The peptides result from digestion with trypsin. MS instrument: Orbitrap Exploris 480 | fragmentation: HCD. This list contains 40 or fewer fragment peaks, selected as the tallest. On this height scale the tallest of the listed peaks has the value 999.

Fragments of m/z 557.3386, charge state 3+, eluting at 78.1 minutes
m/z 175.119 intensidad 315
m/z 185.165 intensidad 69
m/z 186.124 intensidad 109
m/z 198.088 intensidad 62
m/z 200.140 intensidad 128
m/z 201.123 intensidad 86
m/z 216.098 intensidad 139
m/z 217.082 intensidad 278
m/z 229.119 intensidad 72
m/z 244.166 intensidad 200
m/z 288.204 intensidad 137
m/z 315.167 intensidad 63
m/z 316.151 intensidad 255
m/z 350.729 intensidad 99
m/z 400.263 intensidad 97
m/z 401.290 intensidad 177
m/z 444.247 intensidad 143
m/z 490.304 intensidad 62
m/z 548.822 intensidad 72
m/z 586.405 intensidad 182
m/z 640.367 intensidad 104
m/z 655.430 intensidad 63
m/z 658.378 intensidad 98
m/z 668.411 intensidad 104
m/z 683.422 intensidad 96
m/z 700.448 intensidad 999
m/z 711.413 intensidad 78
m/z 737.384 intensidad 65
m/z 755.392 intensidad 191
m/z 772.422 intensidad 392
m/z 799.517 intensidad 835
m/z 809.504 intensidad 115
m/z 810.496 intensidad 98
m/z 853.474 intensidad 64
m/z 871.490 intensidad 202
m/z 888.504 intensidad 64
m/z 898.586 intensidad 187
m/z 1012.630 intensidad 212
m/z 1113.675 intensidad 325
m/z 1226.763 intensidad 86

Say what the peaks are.
- y5, 700.448
- y6, 799.517
- b7, 772.422
- y9, 1113.675
- y1, 175.119
- internal SE, 217.082
- internal SEV, 316.151
- y8, 1012.630
- b8, 871.490
- b7-NH3, 755.392
- y7, 898.586
- y4, 586.405
- y3, 401.290
- b4, 444.247
- internal TN, 216.098
- y2, 288.204
- b6-H2O, 640.367
- y5^2, 350.729
- b6, 658.378
- y6^2, 400.263
- y5-NH3, 683.422
- y10, 1226.763
- internal EV-CO, 201.123
- internal EV, 229.119
- b8-H2O, 853.474
- internal TNV, 315.167
- internal TN-H2O, 198.088

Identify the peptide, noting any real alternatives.
- KSEVITNVVNK[+57.0215]LIR [0.90]

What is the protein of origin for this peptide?
Low molecular mass lipoprotein 3 (LP3, Q00802), residues 55 to 68; the same sequence is also encoded elsewhere (other genes: 7).

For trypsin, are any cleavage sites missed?
Count: 1. Location: after K1.

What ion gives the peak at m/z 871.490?
The ion b8 gives the peak at m/z 871.490; it corresponds to the first 8 residues (KSEVITNV), charge 1+.